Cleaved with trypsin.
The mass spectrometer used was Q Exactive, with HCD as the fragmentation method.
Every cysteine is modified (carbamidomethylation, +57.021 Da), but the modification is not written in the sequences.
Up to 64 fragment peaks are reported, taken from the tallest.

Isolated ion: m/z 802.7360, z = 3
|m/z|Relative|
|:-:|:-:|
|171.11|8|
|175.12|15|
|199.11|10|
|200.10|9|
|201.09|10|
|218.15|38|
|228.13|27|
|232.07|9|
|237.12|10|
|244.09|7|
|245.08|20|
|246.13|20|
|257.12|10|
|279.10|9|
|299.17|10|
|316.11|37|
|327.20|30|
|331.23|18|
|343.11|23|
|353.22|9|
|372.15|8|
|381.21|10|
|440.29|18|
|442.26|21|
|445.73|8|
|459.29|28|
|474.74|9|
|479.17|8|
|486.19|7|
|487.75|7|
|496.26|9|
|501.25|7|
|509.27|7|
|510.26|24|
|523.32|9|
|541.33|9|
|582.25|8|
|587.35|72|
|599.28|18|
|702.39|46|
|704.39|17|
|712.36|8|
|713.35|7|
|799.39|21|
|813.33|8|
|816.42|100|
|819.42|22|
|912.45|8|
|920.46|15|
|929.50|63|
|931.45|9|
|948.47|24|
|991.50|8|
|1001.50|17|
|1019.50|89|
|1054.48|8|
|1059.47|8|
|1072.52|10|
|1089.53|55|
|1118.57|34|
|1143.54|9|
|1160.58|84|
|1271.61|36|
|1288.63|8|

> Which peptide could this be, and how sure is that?
1. PTKLTYDEAVQACLNDGAQIAK	confident, 99%

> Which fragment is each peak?
171.11,a2
199.11,b2
200.10,int QA
201.09,int EA
218.15,y2
228.13,int VQ
232.07,int AC
244.09,int DGA
245.08,int DE
257.12,int GAQ
299.17,int AVQ
316.11,int DEA
327.20,b3
331.23,y3
372.15,int DGAQ
440.29,b4
442.26,y4-NH3
459.29,y4
474.74,b8++
479.17,int YDEA
501.25,b9-H2O++
510.26,b9++
523.32,b5-H2O
541.33,b5
587.35,y6
702.39,y7
704.39,b6
799.39,y8-NH3
816.42,y8
819.42,b7
929.50,y9
931.45,b8-NH3
948.47,b8
991.50,a9
1001.50,b9-H2O
1019.50,b9
1072.52,y10-NH3
1089.53,y10
1118.57,b10
1143.54,y11-NH3
1160.58,y11
1271.61,y12-NH3
1288.63,y12

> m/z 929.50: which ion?
What appears at m/z 929.50 is y9, namely the last 9 residues (LNDGAQIAK), charge 1+.

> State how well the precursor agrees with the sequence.
Computed m/z 802.7372, giving -1.5 ppm error.